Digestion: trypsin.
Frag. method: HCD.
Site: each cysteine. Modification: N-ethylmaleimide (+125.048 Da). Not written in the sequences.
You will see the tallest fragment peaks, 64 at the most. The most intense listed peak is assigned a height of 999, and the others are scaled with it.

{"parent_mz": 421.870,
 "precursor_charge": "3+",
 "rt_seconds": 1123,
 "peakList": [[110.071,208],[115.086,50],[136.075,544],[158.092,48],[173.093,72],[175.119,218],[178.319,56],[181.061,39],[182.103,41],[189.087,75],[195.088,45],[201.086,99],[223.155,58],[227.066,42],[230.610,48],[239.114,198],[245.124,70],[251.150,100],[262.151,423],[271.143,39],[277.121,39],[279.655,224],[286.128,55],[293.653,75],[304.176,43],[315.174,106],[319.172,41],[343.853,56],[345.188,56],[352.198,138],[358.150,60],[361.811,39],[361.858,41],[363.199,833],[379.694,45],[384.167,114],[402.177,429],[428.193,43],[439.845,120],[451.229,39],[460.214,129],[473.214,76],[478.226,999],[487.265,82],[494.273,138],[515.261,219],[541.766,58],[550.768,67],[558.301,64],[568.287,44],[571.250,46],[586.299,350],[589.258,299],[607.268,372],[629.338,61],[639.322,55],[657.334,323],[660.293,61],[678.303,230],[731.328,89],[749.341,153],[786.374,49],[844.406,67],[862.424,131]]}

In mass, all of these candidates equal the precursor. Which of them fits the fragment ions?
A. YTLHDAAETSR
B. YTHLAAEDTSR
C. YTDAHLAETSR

YTHLAAEDTSR, choice B. Match counts for b and y ions: 7 for A, 16 for B and 5 for C.

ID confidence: 99%
Labelled peaks: y4+ 478.226 | y3+ 363.199 | imm(Y) 136.075 | b3+ 402.177 | y2+ 262.151 | y5+ 607.268 | b5+ 586.299 | b6+ 657.334 | y5-H2O+ 589.258 | y6+ 678.303 | b4+ 515.261 | y1+ 175.119 | imm(H) 110.071 | int(TH) 239.114 | y7+ 749.341 | int(THL) 352.198 | y8+ 862.424 | y4-H2O+ 460.214 | b3-H2O+ 384.167 | int(HL) 251.150 | int(AE) 201.086 | y7-H2O+ 731.328 | a4+ 487.265 | int(TS) 189.087 | b5++ 293.653 | int(AE-CO) 173.093 | y2-NH3+ 245.124 | y10++ 550.768 | a5+ 558.301 | y6-H2O+ 660.293 | a6+ 629.338 | int(HL-CO) 223.155 | y10-H2O++ 541.766 | y3-H2O+ 345.188 | b6-H2O+ 639.322 | b7+ 786.374 | y1-NH3+ 158.092 | y4-H2O++ 230.610 | b5-H2O+ 568.287 | y3++ 182.103